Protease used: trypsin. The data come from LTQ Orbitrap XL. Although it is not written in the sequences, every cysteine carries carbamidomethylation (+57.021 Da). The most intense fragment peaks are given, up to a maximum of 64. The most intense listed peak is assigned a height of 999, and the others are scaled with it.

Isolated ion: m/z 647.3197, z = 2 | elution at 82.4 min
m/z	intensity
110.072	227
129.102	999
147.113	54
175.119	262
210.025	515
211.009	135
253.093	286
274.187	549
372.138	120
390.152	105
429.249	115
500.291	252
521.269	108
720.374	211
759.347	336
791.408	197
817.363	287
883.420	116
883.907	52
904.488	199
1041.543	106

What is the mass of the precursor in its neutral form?
Result 1292.625 Da; calc: (m/z − 1.00728) × 2.

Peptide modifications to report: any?
The answer is no.

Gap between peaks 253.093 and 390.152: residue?
The gap comes to 137.059. The residue that fits is histidine (H), residue mass 137.059.

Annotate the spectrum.
175.119 (y1) | 274.187 (y2) | 720.374 (y6) | 791.408 (y7) | 904.488 (y8) | 1041.543 (y9) | 253.093 (b2) | 390.152 (b3) | 372.138 (b3-H2O) | 429.249 (int LAPF) | 110.072 (imm. H)

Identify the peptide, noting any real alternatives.
DHHLAPFSDVR (confidence 99%)

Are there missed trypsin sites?
It has none.